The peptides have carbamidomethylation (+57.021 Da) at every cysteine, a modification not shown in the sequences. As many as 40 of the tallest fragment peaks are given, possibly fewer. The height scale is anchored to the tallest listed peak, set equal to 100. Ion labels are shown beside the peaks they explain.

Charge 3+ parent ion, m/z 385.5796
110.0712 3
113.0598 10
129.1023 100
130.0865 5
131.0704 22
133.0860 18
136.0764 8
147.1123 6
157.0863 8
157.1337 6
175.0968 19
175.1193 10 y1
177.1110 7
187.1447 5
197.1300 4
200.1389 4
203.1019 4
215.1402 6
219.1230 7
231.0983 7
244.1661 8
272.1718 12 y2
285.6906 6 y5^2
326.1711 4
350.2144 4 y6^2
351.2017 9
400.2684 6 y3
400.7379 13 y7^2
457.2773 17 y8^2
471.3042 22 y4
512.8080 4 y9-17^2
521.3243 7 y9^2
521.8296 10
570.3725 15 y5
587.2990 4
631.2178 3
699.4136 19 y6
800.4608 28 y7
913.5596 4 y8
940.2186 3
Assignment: LKITEVAKPR
Probability correct: 99%
Elemental formula: C52H95N15O14
Theoretical neutral mass: 1153.7183 Da
Share of listed intensity explained: 36%
Cleavages seen: 9 of 9
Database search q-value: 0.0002
Protein's organism: Saccharomyces cerevisiae

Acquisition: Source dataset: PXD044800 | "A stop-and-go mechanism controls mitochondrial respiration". Sample source (organism): Saccharomyces cerevisiae. Sample conditions: material: mitochondria. The proteins were cleaved with trypsin. MS instrument: Orbitrap Exploris 480.